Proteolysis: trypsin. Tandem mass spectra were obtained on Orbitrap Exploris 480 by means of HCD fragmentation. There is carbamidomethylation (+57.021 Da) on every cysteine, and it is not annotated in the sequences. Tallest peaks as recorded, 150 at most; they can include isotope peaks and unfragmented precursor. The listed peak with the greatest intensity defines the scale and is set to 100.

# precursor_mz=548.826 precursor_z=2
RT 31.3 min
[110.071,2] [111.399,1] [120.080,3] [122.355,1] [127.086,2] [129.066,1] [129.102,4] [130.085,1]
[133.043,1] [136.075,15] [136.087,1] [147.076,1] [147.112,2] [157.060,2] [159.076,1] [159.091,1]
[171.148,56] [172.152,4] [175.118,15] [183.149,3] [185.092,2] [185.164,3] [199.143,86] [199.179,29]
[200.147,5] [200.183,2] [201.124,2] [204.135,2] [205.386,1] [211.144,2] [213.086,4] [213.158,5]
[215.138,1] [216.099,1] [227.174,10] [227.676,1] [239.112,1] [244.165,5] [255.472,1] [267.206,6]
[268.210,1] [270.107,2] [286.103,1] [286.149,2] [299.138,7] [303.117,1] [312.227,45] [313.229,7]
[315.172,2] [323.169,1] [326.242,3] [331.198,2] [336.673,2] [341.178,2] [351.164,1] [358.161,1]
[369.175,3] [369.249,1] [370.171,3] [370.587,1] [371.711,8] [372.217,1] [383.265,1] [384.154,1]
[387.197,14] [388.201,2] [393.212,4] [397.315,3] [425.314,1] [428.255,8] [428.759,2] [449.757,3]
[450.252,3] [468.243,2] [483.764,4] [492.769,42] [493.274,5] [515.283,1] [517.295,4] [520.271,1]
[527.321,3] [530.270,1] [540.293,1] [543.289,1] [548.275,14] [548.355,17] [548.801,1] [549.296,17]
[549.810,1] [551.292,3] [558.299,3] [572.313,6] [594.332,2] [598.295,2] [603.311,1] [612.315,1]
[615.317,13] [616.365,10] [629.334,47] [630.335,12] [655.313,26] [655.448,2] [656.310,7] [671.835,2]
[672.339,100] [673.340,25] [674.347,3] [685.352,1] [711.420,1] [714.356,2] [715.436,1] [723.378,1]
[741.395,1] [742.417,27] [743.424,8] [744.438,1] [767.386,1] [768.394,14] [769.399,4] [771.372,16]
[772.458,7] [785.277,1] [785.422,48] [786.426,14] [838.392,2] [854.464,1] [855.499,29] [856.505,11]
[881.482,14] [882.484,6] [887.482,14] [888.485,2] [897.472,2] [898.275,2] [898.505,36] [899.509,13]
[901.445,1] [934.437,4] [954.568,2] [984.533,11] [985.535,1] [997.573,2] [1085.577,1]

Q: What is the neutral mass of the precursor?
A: First m/z − 1.00728, then × 2: 1095.637 Da.

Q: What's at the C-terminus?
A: It is arginine (R).

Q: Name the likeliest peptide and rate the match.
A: VVLIGGK(carb)PDR, fairly confident

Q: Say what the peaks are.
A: 175.118 y1; 387.197 y3; 558.299 y4; 615.317 y5; 672.339 y6; 336.673 y6++; 785.422 y7; 393.212 y7++; 898.505 y8; 449.757 y8++; 997.573 y9; 199.143 b2; 312.227 b3; 425.314 b4; 370.171 y3-NH3; 598.295 y5-NH3; 655.313 y6-NH3; 768.394 y7-NH3; 881.482 y8-NH3; 171.148 a2; 397.315 a4; 185.092 internal PD-CO; 185.164 internal VL-CO; 199.179 internal LI-CO; 213.086 internal PD; 213.158 internal VL; 227.174 internal LI; 286.149 internal GGK(carb); 326.242 internal VLI; 383.265 internal VLIG; 172.152 a2 isotope; 200.147 b2 isotope; 200.183 internal LI-CO isotope; 313.229 b3 isotope; 388.201 y3 isotope; 656.310 y6-NH3 isotope; 673.340 y6 isotope; 674.347 y6 2nd isotope; 769.399 y7-NH3 isotope; 786.426 y7 isotope; 882.484 y8-NH3 isotope; 899.509 y8 isotope